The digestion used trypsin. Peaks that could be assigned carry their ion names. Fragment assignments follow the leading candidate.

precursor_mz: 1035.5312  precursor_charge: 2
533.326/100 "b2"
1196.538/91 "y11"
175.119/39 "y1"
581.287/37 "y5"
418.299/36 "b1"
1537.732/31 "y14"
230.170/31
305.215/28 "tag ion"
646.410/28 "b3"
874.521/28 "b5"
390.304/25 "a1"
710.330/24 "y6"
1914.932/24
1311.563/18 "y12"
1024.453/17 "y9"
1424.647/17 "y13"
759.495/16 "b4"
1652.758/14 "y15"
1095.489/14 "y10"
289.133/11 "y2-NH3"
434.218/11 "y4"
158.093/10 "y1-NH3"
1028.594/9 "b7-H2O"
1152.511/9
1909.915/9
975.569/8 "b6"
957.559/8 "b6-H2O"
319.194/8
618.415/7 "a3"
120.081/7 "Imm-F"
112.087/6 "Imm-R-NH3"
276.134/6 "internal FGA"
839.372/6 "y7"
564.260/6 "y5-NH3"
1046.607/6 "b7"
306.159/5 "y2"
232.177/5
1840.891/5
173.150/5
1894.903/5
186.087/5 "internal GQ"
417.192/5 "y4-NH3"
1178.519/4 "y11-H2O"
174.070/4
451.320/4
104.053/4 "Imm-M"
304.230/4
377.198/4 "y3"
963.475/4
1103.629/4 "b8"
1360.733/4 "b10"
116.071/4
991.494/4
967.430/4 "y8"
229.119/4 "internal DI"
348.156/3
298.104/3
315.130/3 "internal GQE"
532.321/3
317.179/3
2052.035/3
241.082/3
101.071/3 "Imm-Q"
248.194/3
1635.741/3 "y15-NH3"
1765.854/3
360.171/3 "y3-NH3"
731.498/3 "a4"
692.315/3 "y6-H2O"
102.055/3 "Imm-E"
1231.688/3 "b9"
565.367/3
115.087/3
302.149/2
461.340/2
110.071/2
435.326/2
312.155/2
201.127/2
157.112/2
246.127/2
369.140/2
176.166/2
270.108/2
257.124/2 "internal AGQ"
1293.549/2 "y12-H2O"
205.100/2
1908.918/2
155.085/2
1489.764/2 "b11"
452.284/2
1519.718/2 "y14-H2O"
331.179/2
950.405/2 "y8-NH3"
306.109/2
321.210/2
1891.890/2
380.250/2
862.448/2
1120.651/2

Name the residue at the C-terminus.
R, that is, arginine.

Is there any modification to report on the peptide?
Affirmative: a TMTpro tag on the N-terminus.

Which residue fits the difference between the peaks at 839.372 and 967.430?
The difference is 128.058, which corresponds to glutamine (Q), residue mass 128.059.

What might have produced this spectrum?
[TMTpro]-LDILDTAGQEEFGAMR
Confidence: secure, 99%

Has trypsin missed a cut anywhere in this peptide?
Missed cleavages: none.

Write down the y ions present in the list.
y1, y2, y3, y4, y5, y6, y7, y8, y9, y10, y11, y12, y13, y14 and y15.